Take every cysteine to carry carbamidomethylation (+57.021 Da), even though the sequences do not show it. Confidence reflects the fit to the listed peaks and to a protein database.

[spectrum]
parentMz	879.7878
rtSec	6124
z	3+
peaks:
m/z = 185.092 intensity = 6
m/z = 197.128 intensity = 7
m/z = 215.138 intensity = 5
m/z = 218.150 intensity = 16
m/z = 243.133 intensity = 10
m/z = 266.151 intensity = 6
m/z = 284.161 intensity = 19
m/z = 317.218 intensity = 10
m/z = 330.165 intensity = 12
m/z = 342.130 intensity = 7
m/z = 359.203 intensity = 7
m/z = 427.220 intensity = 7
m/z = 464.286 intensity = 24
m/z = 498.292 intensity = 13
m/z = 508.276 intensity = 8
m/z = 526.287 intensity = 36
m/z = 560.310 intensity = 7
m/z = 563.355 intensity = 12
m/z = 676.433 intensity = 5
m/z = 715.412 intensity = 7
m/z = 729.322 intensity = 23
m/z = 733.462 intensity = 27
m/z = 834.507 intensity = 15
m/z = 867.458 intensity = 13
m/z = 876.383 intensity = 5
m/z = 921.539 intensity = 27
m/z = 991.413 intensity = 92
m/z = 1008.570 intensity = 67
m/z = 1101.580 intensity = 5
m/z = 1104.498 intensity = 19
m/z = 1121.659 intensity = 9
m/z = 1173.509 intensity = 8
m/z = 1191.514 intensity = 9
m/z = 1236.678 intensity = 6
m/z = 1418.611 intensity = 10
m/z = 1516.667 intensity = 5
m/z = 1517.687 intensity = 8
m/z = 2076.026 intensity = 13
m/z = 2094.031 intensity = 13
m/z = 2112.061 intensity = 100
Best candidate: LESPVPPFGGTGDFDISSTGLVFVAK - high, 99%
PTMs: none
Molecular formula: C122H185N27O38
Calculated monoisotopic mass: 2636.3374 Da
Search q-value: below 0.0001
From protein: Dipeptidyl-peptidase V (SMACR_04565, A0A8S9A5Q7)
Protein positions: 242-267
Protein's organism: Sordaria macrospora
Assigned peaks:
- 2112.06: y21
- 1008.57: y10
- 526.29: b5
- 733.46: y7
- 921.54: y9
- 464.29: y4
- 284.16: internal SPV
- 218.15: y2
- 834.51: y8
- 867.46: b8
- 498.29: a5
- 563.36: y5
- 330.17: b3
- 317.22: y3
- 243.13: b2
- 1121.66: y11
- 508.28: b5-H2O
- 427.22: b4
- 197.13: internal PV
- 185.09: internal SP
- 1236.68: y12
- 266.15: internal SPV-H2O
- 215.14: a2
- 676.43: y6

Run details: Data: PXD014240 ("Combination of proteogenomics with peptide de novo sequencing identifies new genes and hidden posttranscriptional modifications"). The origin of the sample is Sordaria macrospora. Conditions of this sample: strain: R19027 (wild type); genotype: wild type; genome: PRJNA391581; material: mycelium; time: 7 days; medium: BMM liquid medium; method: trypsin digestion, pH 8. Protein cleavage by trypsin.